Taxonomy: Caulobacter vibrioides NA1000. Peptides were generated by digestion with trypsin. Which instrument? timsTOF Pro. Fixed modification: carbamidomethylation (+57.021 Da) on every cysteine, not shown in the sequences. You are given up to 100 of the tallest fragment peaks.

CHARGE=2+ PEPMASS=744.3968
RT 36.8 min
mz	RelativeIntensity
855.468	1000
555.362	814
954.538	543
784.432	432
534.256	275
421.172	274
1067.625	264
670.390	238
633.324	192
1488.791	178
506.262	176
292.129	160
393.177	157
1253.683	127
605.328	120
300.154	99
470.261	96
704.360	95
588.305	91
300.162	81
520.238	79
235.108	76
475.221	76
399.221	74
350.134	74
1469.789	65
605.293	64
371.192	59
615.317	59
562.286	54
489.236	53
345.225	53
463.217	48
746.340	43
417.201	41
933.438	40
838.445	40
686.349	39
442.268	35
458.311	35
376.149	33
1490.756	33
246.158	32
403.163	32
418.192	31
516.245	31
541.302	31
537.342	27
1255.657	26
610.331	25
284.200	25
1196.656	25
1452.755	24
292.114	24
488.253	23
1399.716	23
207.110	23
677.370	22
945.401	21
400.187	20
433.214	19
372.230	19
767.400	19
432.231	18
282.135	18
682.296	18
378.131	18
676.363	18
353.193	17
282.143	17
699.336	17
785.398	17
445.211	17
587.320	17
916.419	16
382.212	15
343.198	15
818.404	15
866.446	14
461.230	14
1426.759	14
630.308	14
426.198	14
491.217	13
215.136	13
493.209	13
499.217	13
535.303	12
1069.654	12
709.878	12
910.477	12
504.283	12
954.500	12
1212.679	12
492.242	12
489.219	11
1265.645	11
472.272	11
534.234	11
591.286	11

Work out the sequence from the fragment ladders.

Precursor m/z 744.3968 at 2+ works out to 1486.779 Da neutral mass.

y-ion series, C-terminus onward, starting at 19.018 (water plus a proton):
y2 246.158: +227.140 = tentatively A + R, or L/I + N, or Q + V, order unknown
y3 345.225: +99.067 = V
y4 458.311: +113.086 = L/I
y5 555.362: +97.051 = P
y6 670.390: +115.028 = D
y7 784.432: +114.042 = N
y8 855.468: +71.036 = A
y9 954.538: +99.070 = V
y10 1067.625: +113.087 = L/I
y11 1196.656: +129.031 = E
y12 1253.683: +57.027 = G
Gap from the last y ion to MH+: 234.10 = tentatively A + Y, or F + S, or H + P, order unknown

The b ladder begins at 1.007 (a proton) and is read from the N-terminus:
b2 235.108: +234.101 = tentatively A + Y, or F + S, or H + P, order unknown
b3 292.129: +57.021 = G
b4 421.172: +129.043 = E
b5 534.256: +113.084 = L/I
b6 633.324: +99.068 = V
b7 704.360: +71.036 = A
b8 818.404: +114.044 = N
b9 933.438: +115.034 = D

Result: {234.101}GELVANDPLV{227.140}, incomplete where a mass is shown. L is written for L/I.

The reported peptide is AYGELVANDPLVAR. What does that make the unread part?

234.101 Da is AY, whose residues add up to 234.100.
227.140 Da is AR, whose residues add up to 227.138.
Peptide mass: 1486.778 Da (calculated).

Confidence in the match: near certain, 99%
Interpreted peaks: [(235.108, "b2"), (246.158, "y2"), (282.143, "GEL-H2O internal"), (292.129, "b3"), (300.154, "GEL internal"), (345.225, "y3"), (350.134, "YGE internal"), (393.177, "a4"), (399.221, "GELV internal"), (403.163, "b4-H2O"), (421.172, "b4"), (458.311, "y4"), (463.217, "YGEL internal"), (506.262, "a5"), (516.245, "b5-H2O"), (534.256, "b5"), (555.362, "y5"), (605.328, "a6"), (615.317, "b6-H2O"), (633.324, "b6"), (670.390, "y6"), (676.363, "a7"), (686.349, "b7-H2O"), (704.360, "b7"), (767.400, "y7-NH3"), (784.432, "y7"), (818.404, "b8"), (838.445, "y8-NH3"), (855.468, "y8"), (933.438, "b9"), (954.538, "y9"), (1067.625, "y10"), (1196.656, "y11"), (1253.683, "y12"), (1399.716, "y13-NH3")]